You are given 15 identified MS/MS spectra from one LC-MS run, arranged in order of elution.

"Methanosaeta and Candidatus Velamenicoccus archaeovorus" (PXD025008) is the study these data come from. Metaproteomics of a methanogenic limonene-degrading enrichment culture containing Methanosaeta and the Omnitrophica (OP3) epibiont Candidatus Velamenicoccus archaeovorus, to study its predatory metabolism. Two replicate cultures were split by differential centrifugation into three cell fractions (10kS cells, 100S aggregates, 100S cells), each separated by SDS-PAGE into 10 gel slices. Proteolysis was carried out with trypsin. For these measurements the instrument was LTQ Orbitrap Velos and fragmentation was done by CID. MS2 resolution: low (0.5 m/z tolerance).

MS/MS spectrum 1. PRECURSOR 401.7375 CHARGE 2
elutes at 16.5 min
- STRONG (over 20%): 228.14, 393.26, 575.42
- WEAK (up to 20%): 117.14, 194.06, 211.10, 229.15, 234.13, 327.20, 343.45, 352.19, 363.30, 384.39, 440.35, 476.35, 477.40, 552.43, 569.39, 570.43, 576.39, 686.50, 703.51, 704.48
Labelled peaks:
211.10	b2-17
228.14	b2
234.13	y2
327.20	b3
343.45	y6-18(2+)
352.19	y6(2+)
363.30	y3
440.35	b4
476.35	y4
477.40	y4 isotope
569.39	b5
570.43	b5 isotope
575.42	y5
576.39	y5 isotope
686.50	y6-17
703.51	y6
704.48	y6 isotope
First choice: VQVLESK
Certainty: firm
Alternatives: none found
Elemental formula: C35H63N9O12 | Theoretical neutral mass: 801.4596 Da | Matched intensity: 87% | Cleavages seen: 5 of 6 | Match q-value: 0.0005 | Measured neutral mass: 801.460 Da

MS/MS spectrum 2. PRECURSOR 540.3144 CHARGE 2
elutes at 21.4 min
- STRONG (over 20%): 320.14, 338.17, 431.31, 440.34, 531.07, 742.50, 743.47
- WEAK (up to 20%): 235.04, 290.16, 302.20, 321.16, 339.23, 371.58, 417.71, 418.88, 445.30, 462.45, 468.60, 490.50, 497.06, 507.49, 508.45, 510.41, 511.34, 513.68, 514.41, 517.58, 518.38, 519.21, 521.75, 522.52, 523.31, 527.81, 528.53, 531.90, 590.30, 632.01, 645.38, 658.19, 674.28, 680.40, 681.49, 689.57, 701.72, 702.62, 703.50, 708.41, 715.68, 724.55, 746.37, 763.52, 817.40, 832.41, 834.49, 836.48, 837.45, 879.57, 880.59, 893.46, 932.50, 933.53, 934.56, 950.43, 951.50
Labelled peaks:
320.14	b3-18
338.17	b3
431.31	y9-18(2+)
440.34	y9(2+)
531.07	precursor-18(2+)
645.38	y7
742.50	y8
743.47	y8 isotope
834.49	b9
879.57	y9
880.59	y9 isotope
933.53	b10
934.56	b10 isotope
First choice: SIHPSLGAAVK
Certainty: firm
Alternatives: none found
Elemental formula: C48H82N14O14 | Theoretical neutral mass: 1078.6135 Da | Matched intensity: 69% | Cleavages seen: 5 of 10 | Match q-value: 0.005 | Measured neutral mass: 1078.614 Da

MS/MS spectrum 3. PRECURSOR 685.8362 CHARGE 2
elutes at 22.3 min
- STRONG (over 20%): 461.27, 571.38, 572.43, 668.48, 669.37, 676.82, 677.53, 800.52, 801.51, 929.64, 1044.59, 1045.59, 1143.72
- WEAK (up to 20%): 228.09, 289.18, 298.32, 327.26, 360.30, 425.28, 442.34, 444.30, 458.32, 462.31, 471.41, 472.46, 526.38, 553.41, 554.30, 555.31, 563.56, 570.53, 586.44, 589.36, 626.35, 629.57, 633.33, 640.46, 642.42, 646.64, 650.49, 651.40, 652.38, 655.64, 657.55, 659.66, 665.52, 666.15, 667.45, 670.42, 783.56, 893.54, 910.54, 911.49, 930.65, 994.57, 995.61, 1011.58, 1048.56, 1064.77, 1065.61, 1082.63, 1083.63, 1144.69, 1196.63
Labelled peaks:
228.09	b2
289.18	y2
327.26	b3
360.30	y3
425.28	b4-17
442.34	b4
444.30	y4-17
461.27	y4
462.31	y4 isotope
553.41	b5-18
554.30	b5-17
563.56	y10-18(2+)
571.38	b5
572.43	y10(2+)
589.36	y5
629.57	y11(2+)
667.45	b6-18
668.48	b6-17 or y6-18
676.82	precursor-18(2+)
783.56	y7-17
800.52	y7
801.51	y7 isotope
893.54	b8-17
910.54	b8
929.64	y8
930.65	y8 isotope
994.57	b9-17
995.61	b9-17 isotope
1011.58	b9
1044.59	y9
1045.59	y9 isotope
1065.61	b10-17
1082.63	b10
1083.63	b10 isotope
1143.72	y10
1144.69	y10 isotope
1196.63	b11
First choice: LNVDENPQTANR
Certainty: firm
Alternatives: none found
Elemental formula: C55H91N19O22 | Theoretical neutral mass: 1369.6586 Da | Matched intensity: 74% | Cleavages seen: 10 of 11 | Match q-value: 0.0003 | Measured neutral mass: 1369.658 Da

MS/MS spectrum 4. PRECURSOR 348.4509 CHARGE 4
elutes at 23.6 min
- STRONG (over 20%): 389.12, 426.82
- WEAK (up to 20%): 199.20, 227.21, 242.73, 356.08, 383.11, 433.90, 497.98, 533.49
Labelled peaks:
199.20	a2
227.21	b2
242.73	y4(2+)
389.12	y11(3+)
426.82	y12(3+)
433.90	y8(2+)
533.49	y10(2+)
First choice: IIVAKPGLDGHDR
Certainty: firm
Alternatives: none found
Elemental formula: C61H103N19O18 | Theoretical neutral mass: 1389.7728 Da | Matched intensity: 97% | Cleavages seen: 5 of 12 | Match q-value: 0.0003 | Measured neutral mass: 1389.774 Da

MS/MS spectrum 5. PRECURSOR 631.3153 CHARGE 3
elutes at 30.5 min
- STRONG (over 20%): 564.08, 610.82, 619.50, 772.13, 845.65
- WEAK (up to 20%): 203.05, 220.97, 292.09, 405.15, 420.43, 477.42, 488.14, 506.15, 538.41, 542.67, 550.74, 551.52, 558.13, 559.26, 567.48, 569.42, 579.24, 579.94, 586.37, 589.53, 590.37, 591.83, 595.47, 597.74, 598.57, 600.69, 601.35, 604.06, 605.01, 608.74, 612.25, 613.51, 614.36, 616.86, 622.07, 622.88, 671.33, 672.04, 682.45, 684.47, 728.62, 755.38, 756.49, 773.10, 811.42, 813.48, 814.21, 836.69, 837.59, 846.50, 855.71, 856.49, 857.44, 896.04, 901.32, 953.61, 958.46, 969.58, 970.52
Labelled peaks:
203.05	b2
477.42	y10(2+)
558.13	y17-18(3+)
564.08	y17(3+)
579.24	y12(2+)
597.74	y18(3+)
604.06	b6-18
605.01	b6-18 isotope
622.07	b6
622.88	b6 isotope
671.33	y14(2+)
684.47	y7-18
728.62	y15(2+)
772.13	y16(2+)
836.69	y17-18(2+)
845.65	y17(2+)
953.61	y10
First choice: TTM(+15.99)SNALGFGGHNATVVAK
Certainty: firm
Alternatives: none found
Elemental formula: C80H130N24O27S | Theoretical neutral mass: 1890.9258 Da | Matched intensity: 49% | Cleavages seen: 8 of 18 | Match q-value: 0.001 | Measured neutral mass: 1890.924 Da

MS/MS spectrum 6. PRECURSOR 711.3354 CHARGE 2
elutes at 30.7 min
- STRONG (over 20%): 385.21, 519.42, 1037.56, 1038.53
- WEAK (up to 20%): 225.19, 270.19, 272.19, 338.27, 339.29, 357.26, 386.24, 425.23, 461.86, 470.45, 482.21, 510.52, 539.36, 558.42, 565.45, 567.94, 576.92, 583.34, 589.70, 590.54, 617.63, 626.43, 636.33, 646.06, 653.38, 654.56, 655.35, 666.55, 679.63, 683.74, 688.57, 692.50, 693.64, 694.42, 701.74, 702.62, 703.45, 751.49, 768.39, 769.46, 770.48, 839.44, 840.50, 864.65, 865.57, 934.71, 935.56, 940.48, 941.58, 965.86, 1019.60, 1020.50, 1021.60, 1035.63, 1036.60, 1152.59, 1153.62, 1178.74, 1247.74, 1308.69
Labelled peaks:
270.19	b3
338.27	y2
385.21	b4
386.24	b4 isotope
425.23	y3
519.42	y9(2+)
539.36	y4
567.94	y10-18(2+)
576.92	y10(2+)
583.34	b6
653.38	y5
654.56	b7
702.62	precursor-18(2+)
768.39	y6
769.46	b8
770.48	b8 isotope
839.44	y7
840.50	y7 isotope
940.48	y8
941.58	y8 isotope
1019.60	y9-18
1020.50	y9-17
1021.60	y9-17 isotope
1037.56	y9
1038.53	y9 isotope
1152.59	y10
1153.62	y10 isotope
First choice: IGVDPTADNNSYR
Certainty: firm
Alternatives: none found
Elemental formula: C59H92N18O23 | Theoretical neutral mass: 1420.6583 Da | Matched intensity: 82% | Cleavages seen: 9 of 12 | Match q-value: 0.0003 | Measured neutral mass: 1420.656 Da

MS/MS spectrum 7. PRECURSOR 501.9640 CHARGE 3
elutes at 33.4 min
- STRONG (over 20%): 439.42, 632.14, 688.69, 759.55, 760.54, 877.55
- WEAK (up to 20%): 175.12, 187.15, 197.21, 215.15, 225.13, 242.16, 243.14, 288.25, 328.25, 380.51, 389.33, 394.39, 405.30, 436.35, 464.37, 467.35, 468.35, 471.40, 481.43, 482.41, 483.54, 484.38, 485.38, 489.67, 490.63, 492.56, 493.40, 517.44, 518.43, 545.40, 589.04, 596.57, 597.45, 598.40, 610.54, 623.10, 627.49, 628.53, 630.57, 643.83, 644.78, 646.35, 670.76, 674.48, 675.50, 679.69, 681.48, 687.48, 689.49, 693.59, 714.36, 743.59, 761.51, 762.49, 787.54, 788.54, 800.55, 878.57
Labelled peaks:
242.16	b2 or y2-18
405.30	y3-18
439.42	y7(2+)
481.43	b5-18
596.57	y10(2+)
623.10	b11(2+) or y11-18(2+)
627.49	b6
628.53	b6 isotope
632.14	y11(2+)
681.48	y5
688.69	y12(2+)
877.55	y7
878.57	y7 isotope
First choice: KIASVKPVEEYLK
Certainty: firm
Alternatives: none found
Elemental formula: C70H118N16O20 | Theoretical neutral mass: 1502.8708 Da | Matched intensity: 46% | Cleavages seen: 5 of 12 | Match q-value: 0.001 | Measured neutral mass: 1502.870 Da

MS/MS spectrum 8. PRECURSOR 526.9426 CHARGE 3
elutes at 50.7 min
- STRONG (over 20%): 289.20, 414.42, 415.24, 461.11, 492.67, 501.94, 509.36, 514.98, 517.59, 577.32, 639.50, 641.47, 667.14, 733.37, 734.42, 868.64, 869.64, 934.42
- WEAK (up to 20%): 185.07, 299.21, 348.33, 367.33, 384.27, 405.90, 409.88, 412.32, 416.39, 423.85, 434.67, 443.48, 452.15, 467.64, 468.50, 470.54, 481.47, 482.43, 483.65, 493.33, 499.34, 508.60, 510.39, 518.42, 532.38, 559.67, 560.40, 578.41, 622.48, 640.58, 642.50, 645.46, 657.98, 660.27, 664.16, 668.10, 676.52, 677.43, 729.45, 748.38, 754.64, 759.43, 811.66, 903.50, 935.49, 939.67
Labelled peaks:
348.33	b3
423.85	b9(2+)
501.94	b11(2+)
577.32	y5
578.41	y5 isotope
660.27	b7
667.14	y14(2+)
676.52	y6
677.43	y6 isotope
733.37	y7
734.42	y7 isotope
903.50	b10
First choice: VFTPGTGSVGVPGFEK
Certainty: firm
Alternatives: none found
Elemental formula: C73H111N17O22 | Theoretical neutral mass: 1577.8090 Da | Matched intensity: 23% | Cleavages seen: 6 of 15 | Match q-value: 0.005 | Measured neutral mass: 1577.806 Da

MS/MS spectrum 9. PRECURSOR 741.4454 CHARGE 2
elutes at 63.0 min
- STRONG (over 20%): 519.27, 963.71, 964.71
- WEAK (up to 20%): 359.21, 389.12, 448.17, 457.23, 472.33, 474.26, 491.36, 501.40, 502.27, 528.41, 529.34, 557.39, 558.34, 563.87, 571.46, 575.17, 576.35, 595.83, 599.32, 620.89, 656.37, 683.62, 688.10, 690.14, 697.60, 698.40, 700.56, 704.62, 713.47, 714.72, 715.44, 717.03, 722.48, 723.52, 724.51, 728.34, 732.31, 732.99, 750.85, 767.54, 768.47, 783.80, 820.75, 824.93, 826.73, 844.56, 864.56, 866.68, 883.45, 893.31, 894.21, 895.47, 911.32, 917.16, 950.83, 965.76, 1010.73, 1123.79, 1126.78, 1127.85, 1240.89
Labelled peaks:
472.33	y4
491.36	a5
501.40	b5-18
502.27	b5-17
519.27	b5
571.46	y5
656.37	y12(2+)
698.40	b7-17
715.44	b7
767.54	y7
768.47	y7 isotope
866.68	y8
963.71	y9
964.71	y9 isotope
1126.78	y10
1127.85	y10 isotope
First choice: GLANYPVPVVILAR
Certainty: firm
Alternatives: none found
Elemental formula: C70H116N18O17 | Theoretical neutral mass: 1480.8766 Da | Matched intensity: 58% | Cleavages seen: 7 of 13 | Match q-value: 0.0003 | Measured neutral mass: 1480.876 Da

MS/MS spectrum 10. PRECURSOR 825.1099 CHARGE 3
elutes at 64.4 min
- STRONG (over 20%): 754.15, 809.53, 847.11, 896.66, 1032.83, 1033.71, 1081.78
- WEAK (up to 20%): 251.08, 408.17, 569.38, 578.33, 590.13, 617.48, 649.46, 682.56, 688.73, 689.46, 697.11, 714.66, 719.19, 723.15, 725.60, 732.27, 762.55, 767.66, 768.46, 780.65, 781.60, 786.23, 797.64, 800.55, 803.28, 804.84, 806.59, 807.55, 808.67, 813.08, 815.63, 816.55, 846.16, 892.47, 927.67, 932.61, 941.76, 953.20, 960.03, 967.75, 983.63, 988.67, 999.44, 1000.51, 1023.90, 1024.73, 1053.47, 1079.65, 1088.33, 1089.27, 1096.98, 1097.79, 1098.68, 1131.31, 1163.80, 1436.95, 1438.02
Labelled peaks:
569.38	b6
682.56	b7
725.60	y13(2+)
754.15	y14(2+)
781.60	b8
809.53	y15-18(2+)
847.11	y16(2+)
896.66	y17(2+)
953.20	y18(2+)
967.75	b10
988.67	y19(2+)
1081.78	y21(2+)
1131.31	y22(2+)
First choice: VLVGEALVGEGPEVAHIDLVM(+15.99)GPR
Certainty: firm
Alternatives: none found
Elemental formula: C109H181N29O34S | Theoretical neutral mass: 2472.3046 Da | Matched intensity: 38% | Cleavages seen: 8 of 23 | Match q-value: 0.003 | Measured neutral mass: 2472.308 Da

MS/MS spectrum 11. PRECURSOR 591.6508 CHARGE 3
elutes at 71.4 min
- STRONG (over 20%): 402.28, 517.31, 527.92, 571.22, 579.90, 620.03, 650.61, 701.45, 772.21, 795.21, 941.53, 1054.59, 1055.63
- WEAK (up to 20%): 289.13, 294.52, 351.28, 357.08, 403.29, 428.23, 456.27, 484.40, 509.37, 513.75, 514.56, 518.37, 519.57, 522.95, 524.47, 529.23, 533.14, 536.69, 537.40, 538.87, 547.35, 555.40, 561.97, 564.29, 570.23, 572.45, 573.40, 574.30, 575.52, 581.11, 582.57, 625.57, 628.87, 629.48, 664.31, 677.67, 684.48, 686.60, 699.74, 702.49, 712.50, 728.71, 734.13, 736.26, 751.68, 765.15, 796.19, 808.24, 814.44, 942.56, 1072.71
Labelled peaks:
289.13	y2
351.28	y6(2+)
357.08	b4-18
402.28	y3
403.29	y3 isotope
456.27	b5-18
517.31	y4
518.37	y4 isotope
536.69	y9(2+) or b10(2+)
571.22	b6-18 or y5-17
620.03	b12-18(2+)
628.87	b12(2+)
650.61	y11(2+)
677.67	b13-18(2+)
684.48	y6-17 or b7-18
686.60	b13(2+)
701.45	y6
728.71	y13(2+)
734.13	b14-18(2+)
772.21	y14(2+)
814.44	y7
1072.71	b10
First choice: ETSGVDLKELIADLNR
Certainty: firm
Alternatives: none found
Elemental formula: C75H129N21O28 | Theoretical neutral mass: 1771.9316 Da | Matched intensity: 47% | Cleavages seen: 8 of 15 | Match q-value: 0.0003 | Measured neutral mass: 1771.931 Da

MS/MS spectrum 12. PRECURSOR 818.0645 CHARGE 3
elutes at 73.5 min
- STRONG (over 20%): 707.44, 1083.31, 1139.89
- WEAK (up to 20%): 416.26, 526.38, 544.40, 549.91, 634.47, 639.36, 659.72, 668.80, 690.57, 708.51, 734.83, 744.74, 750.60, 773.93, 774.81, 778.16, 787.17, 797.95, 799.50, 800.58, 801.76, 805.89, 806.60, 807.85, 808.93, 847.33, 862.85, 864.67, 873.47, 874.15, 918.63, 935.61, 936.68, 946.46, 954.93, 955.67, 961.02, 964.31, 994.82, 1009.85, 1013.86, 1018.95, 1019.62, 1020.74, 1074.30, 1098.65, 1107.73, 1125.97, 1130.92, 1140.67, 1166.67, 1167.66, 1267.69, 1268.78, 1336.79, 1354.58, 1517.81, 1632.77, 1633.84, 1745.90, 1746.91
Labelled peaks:
416.26	y3
544.40	y4
549.91	y8(2+)
634.47	b12(2+)
639.36	b6
707.44	y5
708.51	y5 isotope
873.47	b16(2+)
918.63	y7-17
935.61	y7
936.68	y7 isotope
954.93	b17(2+)
1019.62	b10
1020.74	b10 isotope
1083.31	b19(2+)
1098.65	y8
1139.89	b20(2+)
1166.67	b11
1267.69	b12
1268.78	b12 isotope
1336.79	b13-18
1354.58	b13
1517.81	b14
1632.77	b15
1633.84	b15 isotope
1745.90	b16
1746.91	b16 isotope
First choice: (-17.03)-QSDLVIHAGDFTSYDLYQQIR
Certainty: firm
Alternatives: none found
Elemental formula: C110H162N28O36 | Theoretical neutral mass: 2451.1707 Da | Matched intensity: 62% | Cleavages seen: 12 of 20 | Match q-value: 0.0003 | Measured neutral mass: 2451.172 Da

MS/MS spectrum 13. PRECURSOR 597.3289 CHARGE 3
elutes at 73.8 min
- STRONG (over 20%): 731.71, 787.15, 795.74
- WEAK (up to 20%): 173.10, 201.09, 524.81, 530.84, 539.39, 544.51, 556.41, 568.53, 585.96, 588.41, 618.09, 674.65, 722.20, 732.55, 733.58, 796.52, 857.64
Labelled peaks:
173.10	a2
201.09	b2
524.81	y13-18(3+)
530.84	y13(3+)
544.51	y9(2+)
556.41	b5
568.53	y14(3+)
585.96	b10(2+)
618.09	y10(2+)
674.65	y11(2+)
731.71	y12(2+)
795.74	y13(2+)
First choice: SLQNLFIQIIDDDKK
Certainty: good
Alternatives: none found
Elemental formula: C80H132N20O26 | Theoretical neutral mass: 1788.9622 Da | Matched intensity: 82% | Cleavages seen: 7 of 14 | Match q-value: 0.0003 | Measured neutral mass: 1788.965 Da

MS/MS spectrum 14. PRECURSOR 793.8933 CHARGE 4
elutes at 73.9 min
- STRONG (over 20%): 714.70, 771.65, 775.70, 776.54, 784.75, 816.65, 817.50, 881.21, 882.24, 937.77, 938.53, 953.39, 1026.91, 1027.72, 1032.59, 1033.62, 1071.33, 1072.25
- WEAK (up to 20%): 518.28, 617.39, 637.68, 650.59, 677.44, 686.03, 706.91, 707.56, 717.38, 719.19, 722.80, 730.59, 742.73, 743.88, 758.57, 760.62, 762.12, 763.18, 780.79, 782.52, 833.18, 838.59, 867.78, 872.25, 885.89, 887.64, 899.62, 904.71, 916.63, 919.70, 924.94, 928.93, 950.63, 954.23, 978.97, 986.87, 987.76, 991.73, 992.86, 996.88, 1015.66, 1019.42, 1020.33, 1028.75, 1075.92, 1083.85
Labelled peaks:
518.28	y4
617.39	y5
677.44	b6
706.91	b14(2+)
730.59	y6
771.65	b15(2+)
816.65	y14(2+)
881.21	y15(2+)
916.63	y8
937.77	y16(2+)
950.63	b18(2+)
1032.59	b10
1033.62	b10 isotope
1071.33	y19(2+)
First choice: AEEIAYGQGLPAVIEPNM(+15.99)PM(+15.99)IDAIVEDVR
Certainty: good
Alternatives: none found
Elemental formula: C138H222N34O47S2 | Theoretical neutral mass: 3171.5468 Da | Matched intensity: 36% | Cleavages seen: 10 of 28 | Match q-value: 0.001 | Measured neutral mass: 3171.544 Da

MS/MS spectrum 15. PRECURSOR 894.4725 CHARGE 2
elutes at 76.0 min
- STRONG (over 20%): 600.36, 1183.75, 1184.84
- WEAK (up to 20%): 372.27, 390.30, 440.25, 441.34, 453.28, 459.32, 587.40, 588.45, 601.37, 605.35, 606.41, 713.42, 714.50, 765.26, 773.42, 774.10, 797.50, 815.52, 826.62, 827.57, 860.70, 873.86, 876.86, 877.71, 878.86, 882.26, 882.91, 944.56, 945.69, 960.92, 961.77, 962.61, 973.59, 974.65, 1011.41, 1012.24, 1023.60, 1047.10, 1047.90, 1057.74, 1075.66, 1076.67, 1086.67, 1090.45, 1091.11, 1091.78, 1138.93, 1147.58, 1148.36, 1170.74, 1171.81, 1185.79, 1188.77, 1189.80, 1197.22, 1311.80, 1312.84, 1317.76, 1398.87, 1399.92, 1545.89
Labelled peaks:
372.27	b3-18
390.30	b3
453.28	y3
459.32	b4-18
587.40	b5-18
600.36	y4
601.37	y4 isotope
605.35	b5
606.41	b5 isotope
713.42	y5
714.50	y5 isotope
797.50	b7-18
815.52	b7
826.62	y6
827.57	y6 isotope
944.56	b8-18
962.61	b8
973.59	y7
974.65	y7 isotope
1057.74	b9-18
1075.66	b9
1076.67	b9 isotope
1086.67	y8
1170.74	b10-18
1183.75	y9
1184.84	y9 isotope
1188.77	b10
1189.80	b10 isotope
1311.80	y10
1312.84	y10 isotope
1317.76	b11-18
1398.87	y11
1399.92	y11 isotope
1545.89	y12
First choice: ELFSQPLFLIFYDR
Certainty: firm
Alternatives: none found
Elemental formula: C88H126N18O22 | Theoretical neutral mass: 1786.9294 Da | Matched intensity: 76% | Cleavages seen: 10 of 13 | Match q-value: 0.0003 | Measured neutral mass: 1786.930 Da